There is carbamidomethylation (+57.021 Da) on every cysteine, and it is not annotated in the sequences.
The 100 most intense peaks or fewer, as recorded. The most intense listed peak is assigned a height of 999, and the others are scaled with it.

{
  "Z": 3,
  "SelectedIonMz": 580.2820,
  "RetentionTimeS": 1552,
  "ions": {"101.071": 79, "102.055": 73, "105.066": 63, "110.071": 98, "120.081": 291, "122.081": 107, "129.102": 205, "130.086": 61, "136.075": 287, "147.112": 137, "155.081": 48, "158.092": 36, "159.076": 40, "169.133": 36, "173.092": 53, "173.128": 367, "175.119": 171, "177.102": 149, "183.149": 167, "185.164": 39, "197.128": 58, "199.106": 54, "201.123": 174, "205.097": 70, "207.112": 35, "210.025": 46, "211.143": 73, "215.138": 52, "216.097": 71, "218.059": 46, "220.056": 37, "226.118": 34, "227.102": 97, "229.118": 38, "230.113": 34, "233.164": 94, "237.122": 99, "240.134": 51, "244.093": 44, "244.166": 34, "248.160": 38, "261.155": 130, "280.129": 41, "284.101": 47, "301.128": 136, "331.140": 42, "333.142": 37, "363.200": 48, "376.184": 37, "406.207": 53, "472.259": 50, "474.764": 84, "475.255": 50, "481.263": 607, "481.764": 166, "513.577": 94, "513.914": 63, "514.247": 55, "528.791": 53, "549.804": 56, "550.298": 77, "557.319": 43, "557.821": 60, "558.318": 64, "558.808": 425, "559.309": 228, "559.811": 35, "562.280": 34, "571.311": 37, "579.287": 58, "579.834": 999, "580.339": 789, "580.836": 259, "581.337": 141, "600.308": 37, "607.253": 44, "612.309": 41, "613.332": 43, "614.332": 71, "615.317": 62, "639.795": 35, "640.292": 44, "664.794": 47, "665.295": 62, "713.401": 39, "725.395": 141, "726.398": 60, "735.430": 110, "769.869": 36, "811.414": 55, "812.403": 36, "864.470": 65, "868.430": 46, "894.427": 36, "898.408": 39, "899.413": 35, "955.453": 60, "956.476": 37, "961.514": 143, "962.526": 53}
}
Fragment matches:
147.112 → y(1)
261.155 → y(2)
376.184 → y(3)
475.255 → y(4)
612.309 → y(5)
363.200 → y(6)²⁺
664.794 → y(11)²⁺
769.869 → y(13)²⁺
513.577 → y(13)³⁺
201.123 → b(2)
725.395 → b(7)
129.102 → y(1)-H2O
130.086 → y(1)-NH3
173.128 → a(2)
102.055 → immonium E
110.071 → immonium H
513.914 → y(13)³⁺ iso1
514.247 → y(13)³⁺ iso2
665.295 → y(11)²⁺ iso1
726.398 → b(7) iso1
Likeliest peptide: ISPLANECELHVDNK
Reliability: 90%
Lower-ranked matches: none
Modifications: only the fixed ones
Calculated mass: 1737.8356 Da
Intensity explained: 19%
Bonds covered: 9 of 14
Observed mass: 1737.824 Da
Termini: one end was not made by the enzyme
Order taken from the database: I1-S2, P3-L4, A5-E7, C8-E9

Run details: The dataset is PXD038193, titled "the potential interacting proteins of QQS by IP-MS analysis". The material is from Arabidopsis thaliana. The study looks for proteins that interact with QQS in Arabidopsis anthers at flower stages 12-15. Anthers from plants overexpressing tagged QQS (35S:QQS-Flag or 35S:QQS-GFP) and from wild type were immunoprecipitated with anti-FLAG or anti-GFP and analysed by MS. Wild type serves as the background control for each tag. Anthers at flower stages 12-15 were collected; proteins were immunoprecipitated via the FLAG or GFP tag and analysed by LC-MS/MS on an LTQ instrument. enzyme=trypsin. The spectra come from LTQ, and fragmentation was by HCD.